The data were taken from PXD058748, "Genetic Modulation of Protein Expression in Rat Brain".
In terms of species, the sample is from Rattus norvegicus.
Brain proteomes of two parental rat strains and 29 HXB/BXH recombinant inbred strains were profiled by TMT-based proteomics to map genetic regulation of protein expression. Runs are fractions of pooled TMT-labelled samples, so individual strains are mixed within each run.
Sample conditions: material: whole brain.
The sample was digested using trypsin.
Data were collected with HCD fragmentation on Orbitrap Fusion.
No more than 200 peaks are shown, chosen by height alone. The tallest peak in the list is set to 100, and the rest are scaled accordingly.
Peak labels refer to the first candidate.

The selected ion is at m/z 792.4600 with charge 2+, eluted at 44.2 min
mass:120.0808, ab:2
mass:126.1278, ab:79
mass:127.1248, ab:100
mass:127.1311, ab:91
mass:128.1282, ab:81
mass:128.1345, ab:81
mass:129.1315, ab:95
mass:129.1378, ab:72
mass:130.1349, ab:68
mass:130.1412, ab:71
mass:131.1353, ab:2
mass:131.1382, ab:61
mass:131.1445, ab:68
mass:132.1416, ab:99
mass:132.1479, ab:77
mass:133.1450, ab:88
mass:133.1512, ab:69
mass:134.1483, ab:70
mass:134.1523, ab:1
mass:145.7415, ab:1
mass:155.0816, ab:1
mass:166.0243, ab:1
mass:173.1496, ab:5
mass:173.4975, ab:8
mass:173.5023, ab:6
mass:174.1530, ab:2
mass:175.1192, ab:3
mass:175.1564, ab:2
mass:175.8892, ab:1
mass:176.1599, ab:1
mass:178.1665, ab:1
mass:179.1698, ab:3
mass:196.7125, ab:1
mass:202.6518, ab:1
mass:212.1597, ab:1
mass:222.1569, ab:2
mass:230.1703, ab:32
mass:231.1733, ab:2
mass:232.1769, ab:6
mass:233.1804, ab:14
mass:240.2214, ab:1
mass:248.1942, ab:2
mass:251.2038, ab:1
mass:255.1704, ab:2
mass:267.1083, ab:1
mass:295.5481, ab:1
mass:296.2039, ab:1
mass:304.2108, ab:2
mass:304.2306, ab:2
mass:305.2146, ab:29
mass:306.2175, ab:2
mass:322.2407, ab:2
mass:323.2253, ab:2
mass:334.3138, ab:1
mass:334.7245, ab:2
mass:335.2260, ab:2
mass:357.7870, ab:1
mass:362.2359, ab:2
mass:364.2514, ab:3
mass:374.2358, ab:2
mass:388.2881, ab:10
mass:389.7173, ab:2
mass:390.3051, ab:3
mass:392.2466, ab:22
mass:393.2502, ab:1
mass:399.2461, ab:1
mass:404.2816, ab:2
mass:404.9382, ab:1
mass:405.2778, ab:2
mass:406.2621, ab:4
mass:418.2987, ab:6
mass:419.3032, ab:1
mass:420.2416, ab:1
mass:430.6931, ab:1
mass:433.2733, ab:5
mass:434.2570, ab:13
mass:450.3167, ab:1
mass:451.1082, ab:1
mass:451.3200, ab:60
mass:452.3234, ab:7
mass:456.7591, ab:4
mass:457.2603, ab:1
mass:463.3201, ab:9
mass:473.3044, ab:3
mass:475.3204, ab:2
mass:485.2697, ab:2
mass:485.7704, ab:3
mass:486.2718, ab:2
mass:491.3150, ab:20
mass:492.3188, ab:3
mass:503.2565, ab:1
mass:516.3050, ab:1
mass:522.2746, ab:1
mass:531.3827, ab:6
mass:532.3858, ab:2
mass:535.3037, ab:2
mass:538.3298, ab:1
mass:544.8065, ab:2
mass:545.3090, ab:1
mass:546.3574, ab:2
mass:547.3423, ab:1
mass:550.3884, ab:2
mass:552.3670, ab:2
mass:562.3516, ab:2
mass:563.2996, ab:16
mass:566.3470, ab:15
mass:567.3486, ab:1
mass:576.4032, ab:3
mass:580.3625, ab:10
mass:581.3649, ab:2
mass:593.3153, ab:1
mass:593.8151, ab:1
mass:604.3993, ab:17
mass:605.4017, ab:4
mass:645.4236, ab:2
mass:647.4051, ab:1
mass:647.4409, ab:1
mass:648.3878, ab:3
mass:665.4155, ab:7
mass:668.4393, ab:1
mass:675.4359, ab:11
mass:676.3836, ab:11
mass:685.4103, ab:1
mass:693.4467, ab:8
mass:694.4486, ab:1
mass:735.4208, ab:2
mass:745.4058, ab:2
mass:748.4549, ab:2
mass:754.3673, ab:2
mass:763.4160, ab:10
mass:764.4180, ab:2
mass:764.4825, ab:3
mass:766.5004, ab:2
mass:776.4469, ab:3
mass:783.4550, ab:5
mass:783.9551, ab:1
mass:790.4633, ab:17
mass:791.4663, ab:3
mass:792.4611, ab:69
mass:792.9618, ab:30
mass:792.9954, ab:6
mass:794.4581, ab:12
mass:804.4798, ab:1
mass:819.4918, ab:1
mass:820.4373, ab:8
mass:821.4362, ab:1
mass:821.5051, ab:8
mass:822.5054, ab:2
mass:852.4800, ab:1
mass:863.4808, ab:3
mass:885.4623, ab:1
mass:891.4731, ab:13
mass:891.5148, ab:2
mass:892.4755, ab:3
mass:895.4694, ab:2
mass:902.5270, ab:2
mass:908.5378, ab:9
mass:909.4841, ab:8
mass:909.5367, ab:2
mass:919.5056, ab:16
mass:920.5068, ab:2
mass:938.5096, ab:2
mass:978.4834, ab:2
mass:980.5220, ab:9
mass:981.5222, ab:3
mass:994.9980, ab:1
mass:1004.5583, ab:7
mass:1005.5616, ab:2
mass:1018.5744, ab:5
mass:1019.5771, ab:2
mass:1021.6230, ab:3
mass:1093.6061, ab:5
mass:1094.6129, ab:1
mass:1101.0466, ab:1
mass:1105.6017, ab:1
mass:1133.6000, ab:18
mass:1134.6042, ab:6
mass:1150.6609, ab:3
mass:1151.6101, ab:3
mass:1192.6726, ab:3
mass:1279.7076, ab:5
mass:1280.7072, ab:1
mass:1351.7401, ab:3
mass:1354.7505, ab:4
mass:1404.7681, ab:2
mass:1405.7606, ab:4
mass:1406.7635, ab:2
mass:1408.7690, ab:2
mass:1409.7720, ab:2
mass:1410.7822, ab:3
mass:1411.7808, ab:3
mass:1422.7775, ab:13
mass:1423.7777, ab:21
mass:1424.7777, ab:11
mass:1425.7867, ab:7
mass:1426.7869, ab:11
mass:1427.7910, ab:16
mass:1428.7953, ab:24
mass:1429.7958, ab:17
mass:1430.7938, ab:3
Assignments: reporter ion = 126.1278, reporter ion = 127.1248, reporter ion = 127.1311, reporter ion = 128.1282, reporter ion = 128.1345, reporter ion = 129.1315, reporter ion = 129.1378, reporter ion = 130.1349, reporter ion = 130.1412, reporter ion = 131.1353, reporter ion = 131.1382, reporter ion = 131.1445, reporter ion = 132.1416, reporter ion = 132.1479, reporter ion = 133.1450, reporter ion = 133.1512, reporter ion = 134.1483, reporter ion = 134.1523, intact tag = 305.2146, intact tag 13C = 306.2175, y4-17(2+) = 374.2358, a1 = 406.2621, b1 = 434.2570, y1 = 451.3200, y1 13C = 452.3234, a2 = 535.3037, y2-18 = 562.3516, b2 = 563.2996, y2 = 580.3625, y2 13C = 581.3649, a3 = 648.3878, y3-18 = 675.4359, b3 = 676.3836, y3 = 693.4467, y3 13C = 694.4486, a4 = 735.4208, b4-18 = 745.4058, b4 = 763.4160, b4 13C = 764.4180, y4 = 764.4825, p-18(2+) = 783.4550, p-18(2+) 13C = 783.9551, p(2+) = 792.4611, p(2+) 13C = 792.9618, y5-17 = 804.4798, b5 = 820.4373, b5 13C = 821.4362, y5 = 821.5051, y5 13C = 822.5054, a6 = 863.4808, b6 = 891.4731, y6-17 = 891.5148, b6 13C = 892.4755, y6 = 908.5378, y6 13C = 909.5367, b7 = 1004.5583, b7 13C = 1005.5616, y7 = 1021.6230, a8 = 1105.6017, b8 = 1133.6000, b8 13C = 1134.6042, y8 = 1150.6609
Sequences that fit:
#1 [+304.2071]-EELSGALEK[+304.2071] - 99%
PTMs: a TMTpro tag on the N-terminus and a TMTpro tag on K9 | Theoretical neutral mass: 1582.9063 Da | Precursor error: -0.6 ppm | Bonds covered: 8 of 8 | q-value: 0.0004 | Organism: Rattus norvegicus | Precursor neutral mass: 1582.905 Da